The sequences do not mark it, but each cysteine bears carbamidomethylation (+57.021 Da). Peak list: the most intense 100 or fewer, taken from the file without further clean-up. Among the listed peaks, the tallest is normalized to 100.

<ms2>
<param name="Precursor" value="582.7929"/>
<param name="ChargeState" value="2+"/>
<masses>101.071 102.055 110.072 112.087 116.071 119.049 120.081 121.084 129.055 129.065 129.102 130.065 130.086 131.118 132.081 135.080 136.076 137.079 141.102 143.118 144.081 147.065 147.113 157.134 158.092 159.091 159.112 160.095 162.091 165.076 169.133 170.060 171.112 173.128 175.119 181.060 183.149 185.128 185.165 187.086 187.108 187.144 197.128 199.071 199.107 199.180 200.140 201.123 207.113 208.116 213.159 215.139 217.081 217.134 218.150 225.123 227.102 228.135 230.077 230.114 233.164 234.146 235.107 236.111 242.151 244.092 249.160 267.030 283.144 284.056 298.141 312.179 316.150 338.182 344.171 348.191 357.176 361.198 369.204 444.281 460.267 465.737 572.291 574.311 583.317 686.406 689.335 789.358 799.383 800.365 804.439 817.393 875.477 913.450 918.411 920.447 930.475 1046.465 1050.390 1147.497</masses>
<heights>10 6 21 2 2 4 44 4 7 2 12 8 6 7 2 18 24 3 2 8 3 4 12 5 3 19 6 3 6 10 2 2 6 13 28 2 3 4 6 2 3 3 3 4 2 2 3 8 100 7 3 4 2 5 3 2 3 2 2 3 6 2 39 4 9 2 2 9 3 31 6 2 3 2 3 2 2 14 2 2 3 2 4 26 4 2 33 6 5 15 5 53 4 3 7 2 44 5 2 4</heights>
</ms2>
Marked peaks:
* 207.113 = a2
* 817.393 = y6
* 120.081 = immonium F
* 930.475 = y7
* 235.107 = b2
* 689.335 = y5
* 175.119 = y1
* 574.311 = y4
* 159.091 = immonium W
* 800.365 = y6-NH3
* 361.198 = y2
* 101.071 = immonium Q
* 242.151 = internal-LQ
* 208.116 = a2 13C
* 799.383 = y6-H2O
* 121.084 = immonium F 13C
* 236.111 = b2 13C
* 344.171 = y2-NH3
* 160.095 = immonium W 13C
* 460.267 = y3
* 913.450 = y7-NH3
* 158.092 = y1-NH3
* 357.176 = internal-LQD
* 112.087 = immonium R-NH3
* 230.077 = internal-DN
* 348.191 = b3
* 244.092 = internal-QD
* 465.737 = y7(2+)
Putative peptide: SFLQDNVWR
ID confidence: 99%
Mods: none; Chemical formula: C53H77N15O15; Theoretical neutral mass: 1163.5724 Da; Mass error: -1.0 ppm; Bonds covered: 7 of 8; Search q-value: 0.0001; Species: Danio rerio; Observed mass: 1163.571 Da; Order not shown by the fragments: S1-F2

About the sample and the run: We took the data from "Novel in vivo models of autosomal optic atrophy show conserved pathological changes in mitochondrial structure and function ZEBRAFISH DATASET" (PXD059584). Taxon: Danio rerio. 25 larval heads lysed in LYSE buffer with beads and sonication; iST kit (PreOmics) digestion; C18 nano-LC (Ultimate 3000 RSLCnano) on Q Exactive, HCD; MaxQuant label-free quantification. Sample conditions: material: larval heads. Digestion was done with trypsin. Spectra were acquired on Q Exactive. Fragments with a clear isotope pattern were recalculated as singly charged ions.